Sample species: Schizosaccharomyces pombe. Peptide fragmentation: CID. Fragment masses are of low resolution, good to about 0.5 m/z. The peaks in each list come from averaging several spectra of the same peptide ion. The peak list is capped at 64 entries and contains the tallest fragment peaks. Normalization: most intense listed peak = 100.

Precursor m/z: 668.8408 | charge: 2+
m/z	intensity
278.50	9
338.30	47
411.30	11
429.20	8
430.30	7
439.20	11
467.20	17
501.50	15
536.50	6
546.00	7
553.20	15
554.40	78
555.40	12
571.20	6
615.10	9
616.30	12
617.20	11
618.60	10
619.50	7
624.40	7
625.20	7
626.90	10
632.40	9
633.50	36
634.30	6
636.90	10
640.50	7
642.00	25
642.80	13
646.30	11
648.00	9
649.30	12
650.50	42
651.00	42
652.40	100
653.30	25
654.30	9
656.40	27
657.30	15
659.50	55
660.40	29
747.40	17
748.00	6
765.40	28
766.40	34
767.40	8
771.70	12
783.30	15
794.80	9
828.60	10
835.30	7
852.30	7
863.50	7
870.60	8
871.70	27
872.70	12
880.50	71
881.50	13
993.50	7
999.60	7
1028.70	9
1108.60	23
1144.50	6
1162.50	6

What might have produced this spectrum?
EVDINVLSEYR, 99%

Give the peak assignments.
{"338.30": "y2 +YR", "467.20": "y3 +E", "554.40": "y4 +S", "766.40": "y6 +VL", "880.50": "y7 +N", "993.50": "y8 +I", "1108.60": "y9 +D", "571.20": "b5", "783.30": "b7 +VL", "870.60": "b8 +S", "999.60": "b9 +E", "1162.50": "b10 +Y", "649.30": "y5-18", "863.50": "y7-17", "546.00": "y9-18^2", "439.20": "b4-18", "553.20": "b5-18", "652.40": "b6-18", "765.40": "b7-18", "852.30": "b8-18", "1144.50": "b10-18", "429.20": "a4", "659.50": "precursor-18^2", "555.40": "y4 M+1", "767.40": "y6 M+1", "881.50": "y7 M+1"}

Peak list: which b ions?
b5, b7, b8, b9 and b10.

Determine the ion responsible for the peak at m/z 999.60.
The signal at m/z 999.60 is annotated b9: the first 9 residues (EVDINVLSE), charge 1+.

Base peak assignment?
The peak at m/z 652.40 belongs to b6-18, i.e. the first 6 residues (EVDINV), charge 1+ after loss of water.

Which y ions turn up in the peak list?
y2, y3, y4, y6, y7, y8 and y9.